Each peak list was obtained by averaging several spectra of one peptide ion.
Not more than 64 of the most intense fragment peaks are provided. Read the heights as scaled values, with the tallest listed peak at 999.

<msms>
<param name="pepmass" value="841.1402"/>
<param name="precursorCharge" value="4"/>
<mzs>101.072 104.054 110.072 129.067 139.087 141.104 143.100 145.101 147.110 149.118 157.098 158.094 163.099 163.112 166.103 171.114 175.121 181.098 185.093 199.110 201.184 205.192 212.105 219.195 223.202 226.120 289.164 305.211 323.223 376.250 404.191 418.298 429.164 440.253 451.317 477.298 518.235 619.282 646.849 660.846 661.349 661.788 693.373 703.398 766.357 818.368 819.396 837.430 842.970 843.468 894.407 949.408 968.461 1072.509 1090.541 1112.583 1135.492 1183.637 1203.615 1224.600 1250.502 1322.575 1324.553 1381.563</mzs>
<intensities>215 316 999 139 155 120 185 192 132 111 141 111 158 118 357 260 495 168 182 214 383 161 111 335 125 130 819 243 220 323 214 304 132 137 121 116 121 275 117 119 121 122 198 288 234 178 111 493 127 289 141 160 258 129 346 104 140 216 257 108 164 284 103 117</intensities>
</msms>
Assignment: [iTRAQ8plex]-ATTDSGMTTNNPTLQTTPTDDQFTNN[Deamidated]GGR
Est. probability: 90%
PTMs: an iTRAQ 8-plex tag on the N-terminus and deamidation on N26
Elemental formula: C129[13C]7H217N40[15N]O56S
Calculated mass: 3360.5319 Da
Cleavages seen: 13 of 28
From protein: Penicillin-binding protein activator LpoA (lpoA, P45464)
Residues: 506-534
Species: Escherichia coli
Order not shown by the fragments: T3-D4, S5-G6, T8-T17, P18-D21
Peak labels: 175.121 (y1), 289.164 (y3), 404.191 (y4), 518.235 (y5), 619.282 (y6), 766.357 (y7), 894.407 (y8), 1322.575 (y12), 661.788 (y12++), 376.250 (b1), 477.298 (b2), 693.373 (b4), 837.430 (b6), 968.461 (b7), 158.094 (y1-NH3), 818.368 (y15-NH3++), 429.164 (int(PTDD)), 440.253 (int(PTLQ)), 101.072 (immonium Q), 104.054 (immonium M), 305.211 (intact tag)

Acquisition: Sampled organism(s): Escherichia coli. Fragmentation mode: HCD.